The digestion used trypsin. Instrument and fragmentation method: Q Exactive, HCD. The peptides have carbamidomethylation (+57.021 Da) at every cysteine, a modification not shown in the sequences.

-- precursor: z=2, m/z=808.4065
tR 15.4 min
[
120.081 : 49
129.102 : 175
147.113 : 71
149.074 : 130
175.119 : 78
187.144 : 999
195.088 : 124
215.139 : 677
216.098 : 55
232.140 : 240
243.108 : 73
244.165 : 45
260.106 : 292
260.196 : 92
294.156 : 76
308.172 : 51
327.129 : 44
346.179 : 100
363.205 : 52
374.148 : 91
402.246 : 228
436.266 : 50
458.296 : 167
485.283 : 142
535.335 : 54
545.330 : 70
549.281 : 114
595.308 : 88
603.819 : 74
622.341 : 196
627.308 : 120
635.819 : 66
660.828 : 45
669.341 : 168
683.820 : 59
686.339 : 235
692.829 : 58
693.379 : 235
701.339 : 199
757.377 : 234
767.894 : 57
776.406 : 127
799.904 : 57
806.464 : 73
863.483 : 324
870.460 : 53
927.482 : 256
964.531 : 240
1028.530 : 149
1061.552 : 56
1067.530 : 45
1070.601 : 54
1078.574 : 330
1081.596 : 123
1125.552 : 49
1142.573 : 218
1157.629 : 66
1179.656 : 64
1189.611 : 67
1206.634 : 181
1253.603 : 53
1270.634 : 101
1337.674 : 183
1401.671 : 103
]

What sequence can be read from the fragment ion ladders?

A precursor at m/z 808.4065 with charge 2+ means a neutral mass of 1614.798 Da.

y series from the C-terminal end, starting value H2O + H+ (19.018):
y1 175.119: +156.101 = R
y2 232.140: +57.021 = G
y4 402.246: +170.106 = a gap that could be A + V, or G + L/I
y5 549.281: +147.035 = M(+15.99)
y6 686.339: +137.058 = H
y7 757.377: +71.038 = A
y8 870.460: +113.083 = L/I
y9 927.482: +57.022 = G
y10 1028.530: +101.048 = T
y11 1142.573: +114.043 = N
y12 1270.634: +128.061 = Q
y13 1401.671: +131.037 = M
The whole peptide (MH+) lies 214.13 above the last y ion, matching a gap that could be L/I + T

b ions in order from the N-terminus, measured from a proton (1.007):
b2 215.139: +214.132 = a gap that could be L/I + T
b3 346.179: +131.040 = M
b ion 1067.530: +721.351 = residues not identified by this step

These singly charged ions give only part of the sequence: [214.132 Da]MQNTGLAHM(ox)[170.106 Da]GR. L = Leu or Ile.

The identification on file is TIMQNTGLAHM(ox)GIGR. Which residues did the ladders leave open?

214.132 = TI (calculated 214.132)
170.106 = GI (calculated 170.106)
The peptide's calculated mass is 1614.797 Da.

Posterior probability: 0.99
Annotation: y1 at 175.119, a2 at 187.144, b2 at 215.139, int. NT at 216.098, y2 at 232.140, int. QN at 243.108, int. MQ at 260.106, b3 at 346.179, int. MQN at 374.148, y4 at 402.246, y5-CH4SO at 485.283, y5 at 549.281, y12-CH4SO^2 at 603.819, y6-CH4SO at 622.341, y12-NH3^2 at 627.308, y12^2 at 635.819, y13-CH4SO^2 at 669.341, y6 at 686.339, y7-CH4SO at 693.379, y13^2 at 701.339, y7 at 757.377, precursor-CH4SO^2 at 776.406, y8-CH4SO at 806.464, y9-CH4SO at 863.483, y8 at 870.460, y9 at 927.482, y10-CH4SO at 964.531, y10 at 1028.530, b10 at 1067.530, y11-CH4SO at 1078.574, y11-NH3 at 1125.552, y11 at 1142.573, y12-CH4SO at 1206.634, y12-NH3 at 1253.603, y12 at 1270.634, y13-CH4SO at 1337.674, y13 at 1401.671